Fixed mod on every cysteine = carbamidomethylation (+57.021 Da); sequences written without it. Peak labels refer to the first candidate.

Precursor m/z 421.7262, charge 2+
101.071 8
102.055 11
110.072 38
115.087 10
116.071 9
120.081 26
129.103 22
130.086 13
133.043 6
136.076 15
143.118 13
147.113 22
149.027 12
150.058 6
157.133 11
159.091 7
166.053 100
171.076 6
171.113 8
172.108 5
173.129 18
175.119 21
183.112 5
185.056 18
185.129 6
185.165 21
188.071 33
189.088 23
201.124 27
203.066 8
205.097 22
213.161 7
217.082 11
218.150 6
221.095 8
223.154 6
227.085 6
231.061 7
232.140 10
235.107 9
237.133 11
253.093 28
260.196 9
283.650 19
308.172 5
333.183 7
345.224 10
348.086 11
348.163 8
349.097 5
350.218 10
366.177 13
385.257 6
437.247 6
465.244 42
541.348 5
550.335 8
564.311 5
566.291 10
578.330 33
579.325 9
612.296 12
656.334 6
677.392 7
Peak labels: y1-CH4SO 102.06, imm(H) 110.07, y1 166.05, a2 185.17, y2-CH4SO 201.12, b2 213.16, b3 350.22, internal HDL 366.18, a4 437.25, b4 465.24, a5 550.34, y5-CH4SO 566.29, b5 578.33, b6 677.39
Putative IDs:
1. LVHDLVM[Oxidation] (confidence 98%)
Modifications: oxidation on M7
Chemical formula: C37H63N9O11S
Matched intensity: 37%
Bonds covered: 5 of 6
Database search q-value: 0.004
Observed mass: 841.438 Da
Order taken from the database: L1-V2

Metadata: The enzyme used for digestion was trypsin. Instrument = Q Exactive HF; fragmentation = HCD.